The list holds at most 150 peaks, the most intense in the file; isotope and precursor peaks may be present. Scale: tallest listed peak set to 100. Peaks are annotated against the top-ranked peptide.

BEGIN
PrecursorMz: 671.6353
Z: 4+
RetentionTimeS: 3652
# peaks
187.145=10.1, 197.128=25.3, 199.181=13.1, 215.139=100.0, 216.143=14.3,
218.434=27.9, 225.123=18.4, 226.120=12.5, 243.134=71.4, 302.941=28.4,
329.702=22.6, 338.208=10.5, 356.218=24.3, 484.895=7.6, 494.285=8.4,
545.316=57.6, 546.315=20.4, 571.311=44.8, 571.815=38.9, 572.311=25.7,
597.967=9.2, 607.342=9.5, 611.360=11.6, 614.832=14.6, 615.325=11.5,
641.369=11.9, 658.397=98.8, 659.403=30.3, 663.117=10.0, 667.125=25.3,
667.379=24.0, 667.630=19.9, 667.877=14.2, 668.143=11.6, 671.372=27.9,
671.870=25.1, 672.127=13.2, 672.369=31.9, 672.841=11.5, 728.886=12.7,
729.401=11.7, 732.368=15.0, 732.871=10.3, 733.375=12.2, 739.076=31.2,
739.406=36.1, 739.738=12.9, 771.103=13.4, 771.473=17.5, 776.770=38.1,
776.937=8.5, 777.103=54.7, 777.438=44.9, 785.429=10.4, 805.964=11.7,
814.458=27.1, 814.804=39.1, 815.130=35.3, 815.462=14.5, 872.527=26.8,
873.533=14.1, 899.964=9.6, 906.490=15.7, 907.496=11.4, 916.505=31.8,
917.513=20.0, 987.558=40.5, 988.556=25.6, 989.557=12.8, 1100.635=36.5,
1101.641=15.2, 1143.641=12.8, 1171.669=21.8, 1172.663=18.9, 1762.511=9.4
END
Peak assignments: {"545.316": "y4", "658.397": "y5", "329.702": "y5^2+", "771.473": "y6", "872.527": "y7", "987.558": "y8", "494.285": "y8^2+", "1100.635": "y9", "1171.669": "y10", "739.076": "y20^3+", "776.770": "y21^3+", "814.458": "y22^3+", "243.134": "b2", "356.218": "b3", "906.490": "b17^2+", "641.369": "y5-NH3", "225.123": "b2-H2O", "338.208": "b3-H2O", "215.139": "a2", "667.125": "prec-H2O^4+", "667.379": "prec-NH3^4+", "216.143": "a2 M+1", "546.315": "y4 M+1", "659.403": "y5 M+1", "667.630": "prec-NH3^4+ M+1", "667.877": "prec-NH3^4+ M+2", "739.406": "y20^3+ M+1", "739.738": "y20^3+ M+2", "777.103": "y21^3+ M+1", "777.438": "y21^3+ M+2", "873.533": "y7 M+1", "988.556": "y8 M+1", "989.557": "y8 M+2", "1101.641": "y9 M+1", "1172.663": "y10 M+1"}
Proposed sequence: ELIIGDRQTGKTSIAIDTIINQKR [0.90]
Matched intensity: 60% | Protein's organism: Homo sapiens | Order not fixed by the main ion series: E1-L2, G5-I14, N21-R24

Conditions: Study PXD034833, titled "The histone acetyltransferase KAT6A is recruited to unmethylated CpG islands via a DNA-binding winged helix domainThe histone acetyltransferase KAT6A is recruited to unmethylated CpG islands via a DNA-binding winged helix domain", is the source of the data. The sample was prepared from Homo sapiens. Recorded for this sample: strain: HEK293; material: cells; extract: FLAG immunoprecipitation. Proteins were digested with trypsin. Fragment spectra were generated by HCD and measured on Q Exactive HF.